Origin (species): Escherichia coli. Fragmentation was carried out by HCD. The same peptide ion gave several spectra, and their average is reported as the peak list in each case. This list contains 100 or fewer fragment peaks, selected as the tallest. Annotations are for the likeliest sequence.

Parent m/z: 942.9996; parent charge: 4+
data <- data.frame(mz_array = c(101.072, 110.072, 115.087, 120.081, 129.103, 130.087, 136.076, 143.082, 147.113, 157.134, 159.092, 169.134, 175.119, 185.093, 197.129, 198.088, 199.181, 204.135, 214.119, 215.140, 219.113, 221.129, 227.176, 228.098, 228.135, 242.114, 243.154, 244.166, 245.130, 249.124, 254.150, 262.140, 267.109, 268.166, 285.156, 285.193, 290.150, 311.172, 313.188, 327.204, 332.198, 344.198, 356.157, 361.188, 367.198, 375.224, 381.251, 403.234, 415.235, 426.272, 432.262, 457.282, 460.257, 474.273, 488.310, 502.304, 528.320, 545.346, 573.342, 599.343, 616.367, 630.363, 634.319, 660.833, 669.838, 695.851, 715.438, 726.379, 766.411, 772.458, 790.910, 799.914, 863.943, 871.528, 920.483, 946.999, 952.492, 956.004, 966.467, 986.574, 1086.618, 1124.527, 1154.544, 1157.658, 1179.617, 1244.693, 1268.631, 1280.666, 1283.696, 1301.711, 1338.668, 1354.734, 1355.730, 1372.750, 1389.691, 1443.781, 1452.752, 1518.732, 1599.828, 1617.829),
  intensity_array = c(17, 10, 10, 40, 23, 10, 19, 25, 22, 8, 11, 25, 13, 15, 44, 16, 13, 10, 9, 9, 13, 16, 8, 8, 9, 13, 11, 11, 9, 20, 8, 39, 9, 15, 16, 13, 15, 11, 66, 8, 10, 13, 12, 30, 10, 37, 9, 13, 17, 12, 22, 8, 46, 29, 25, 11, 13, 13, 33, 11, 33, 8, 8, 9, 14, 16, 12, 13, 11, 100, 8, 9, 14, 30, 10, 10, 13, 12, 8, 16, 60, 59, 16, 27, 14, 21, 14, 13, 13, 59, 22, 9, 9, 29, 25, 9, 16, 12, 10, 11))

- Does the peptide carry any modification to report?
  No, nothing to report.

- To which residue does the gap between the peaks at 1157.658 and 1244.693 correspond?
  The spacing of 87.035 matches serine (S), whose residue mass is 87.032.

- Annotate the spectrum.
  147.11 y1 +K
262.14 y2 +D
375.22 y3 +L
488.31 y4 +I
616.37 y5 +Q
715.44 y6 +V
772.46 y7 +G
871.53 y8 +V
1086.62 y10 +TN
1157.66 y11 +A
1244.69 y12 +S
1301.71 y13 +G
1372.75 y14 +A
1443.78 y15 +A
143.08 b2 +AA
313.19 b4 +VA
460.26 b5 +F
573.34 b6 +L
630.36 b7 +G
863.94 b17²⁺
920.48 b18²⁺ +L
956.00 b19²⁺ +A
129.10 y1-H2O
130.09 y1-NH3
599.34 y5-NH3
1283.70 y13-H2O
1354.73 y14-H2O
1355.73 y14-NH3
1599.83 y17-H2O
947.00 b19-H2O²⁺
115.09 a2
285.19 a4
432.26 a5
545.35 a6
197.13 TI-H2O internal
199.18 IL-CO internal
214.12 NV internal
215.14 TI internal
219.11 AF internal
227.18 IL internal
228.14 VQ internal
285.16 GVQ internal
327.20 NVL internal
332.20 AFL internal
426.27 LALQ internal
101.07 immonium Q
110.07 immonium H
120.08 immonium F

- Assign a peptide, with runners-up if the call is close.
  AAVAFLGTTIDTNHTNVLALQSSAAGSATNVGVQILDK
Confidence in the match: almost certain